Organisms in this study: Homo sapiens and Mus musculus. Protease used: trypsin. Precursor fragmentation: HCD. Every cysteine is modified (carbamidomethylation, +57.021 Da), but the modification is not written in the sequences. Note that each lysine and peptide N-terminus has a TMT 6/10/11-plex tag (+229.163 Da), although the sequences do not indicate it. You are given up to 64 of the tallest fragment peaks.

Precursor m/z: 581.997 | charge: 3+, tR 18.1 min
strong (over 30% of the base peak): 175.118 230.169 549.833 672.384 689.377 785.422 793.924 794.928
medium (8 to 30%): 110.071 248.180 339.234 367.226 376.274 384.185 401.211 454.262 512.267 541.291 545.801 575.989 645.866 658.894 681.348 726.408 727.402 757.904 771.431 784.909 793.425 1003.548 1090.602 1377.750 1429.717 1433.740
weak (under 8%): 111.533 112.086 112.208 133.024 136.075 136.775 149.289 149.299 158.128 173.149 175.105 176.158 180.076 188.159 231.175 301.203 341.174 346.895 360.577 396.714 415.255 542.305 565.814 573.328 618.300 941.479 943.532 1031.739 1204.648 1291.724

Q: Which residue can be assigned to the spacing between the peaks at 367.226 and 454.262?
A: The spacing comes out at 87.036. That corresponds to serine (S), residue mass 87.032.

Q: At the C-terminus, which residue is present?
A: Arginine, symbol R.

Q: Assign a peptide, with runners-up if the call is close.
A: HSSLSSSAKPER [very strong]

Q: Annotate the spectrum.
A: 175.118 y1, 401.211 y3, 415.255 y5++, 1090.602 y8, 545.801 y8++, 645.866 y10++, 1377.750 y11, 689.377 y11++, 367.226 b1, 454.262 b2, 541.291 b3, 672.384 b9++, 785.422 b11++, 384.185 y3-NH3, 339.234 a1, 575.989 parent-H2O+++, 110.071 imm(H), 112.086 imm(R-NH3), 230.169 tag ion, 231.175 tag ion 13C

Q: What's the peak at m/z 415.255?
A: The ion at m/z 415.255 is y5++, corresponding to the last 5 residues (AKPER), charge 2+.